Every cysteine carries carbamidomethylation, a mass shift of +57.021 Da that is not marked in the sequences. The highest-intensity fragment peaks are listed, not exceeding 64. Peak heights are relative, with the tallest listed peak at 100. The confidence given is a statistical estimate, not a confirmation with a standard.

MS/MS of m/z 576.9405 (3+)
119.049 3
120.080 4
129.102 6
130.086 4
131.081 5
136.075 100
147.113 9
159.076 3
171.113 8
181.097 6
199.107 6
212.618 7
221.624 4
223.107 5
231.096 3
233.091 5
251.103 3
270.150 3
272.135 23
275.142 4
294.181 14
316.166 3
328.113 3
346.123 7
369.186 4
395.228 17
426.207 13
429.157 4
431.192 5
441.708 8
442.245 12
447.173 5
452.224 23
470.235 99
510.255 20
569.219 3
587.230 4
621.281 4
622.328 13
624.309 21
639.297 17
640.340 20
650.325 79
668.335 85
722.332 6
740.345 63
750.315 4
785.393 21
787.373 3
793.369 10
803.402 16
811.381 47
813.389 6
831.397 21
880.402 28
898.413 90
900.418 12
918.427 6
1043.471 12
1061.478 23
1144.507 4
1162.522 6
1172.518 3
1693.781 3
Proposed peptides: {"RDPTPTYSATEDTFK": "secure"}
PTMs: none | Molecular formula: C75H113N19O28 | Cleavages seen: 13 of 14 | Neutral mass: 1727.800 Da
Assigned peaks: imm. F 120.08, y(1)-H2O 129.10, y(1)-NH3 130.09, SA-CO internal 131.08, imm. Y 136.08, y(1) 147.11, SA internal 159.08, PT-CO internal 171.11, PT-H2O internal 181.10, PT internal 199.11, YS-CO internal 223.11, TE internal 231.10, YS-H2O internal 233.09, YS internal 251.10, b(2) 272.14, b(5)-H2O^2+ 275.14, y(2) 294.18, TED-H2O internal 328.11, TED internal 346.12, b(3) 369.19, y(3) 395.23, TEDT internal 447.17, b(4)-H2O 452.22, b(4) 470.24, y(4) 510.26, y(5)-H2O 621.28, y(5) 639.30, a(6) 640.34, b(6)-H2O 650.33, b(6) 668.34, y(6)-H2O 722.33, y(6) 740.35, y(7)-H2O 793.37, a(7) 803.40, y(7) 811.38, b(7)-H2O 813.39, b(7) 831.40, y(8)-H2O 880.40, y(8) 898.41, b(8)-H2O 900.42, b(8) 918.43, y(9)-H2O 1043.47, y(9) 1061.48, y(10)-H2O 1144.51, y(10) 1162.52

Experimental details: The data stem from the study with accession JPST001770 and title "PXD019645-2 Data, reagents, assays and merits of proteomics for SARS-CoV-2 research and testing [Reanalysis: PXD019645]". The protease used was trypsin. Mass spectrometer used: Orbitrap Fusion Lumos.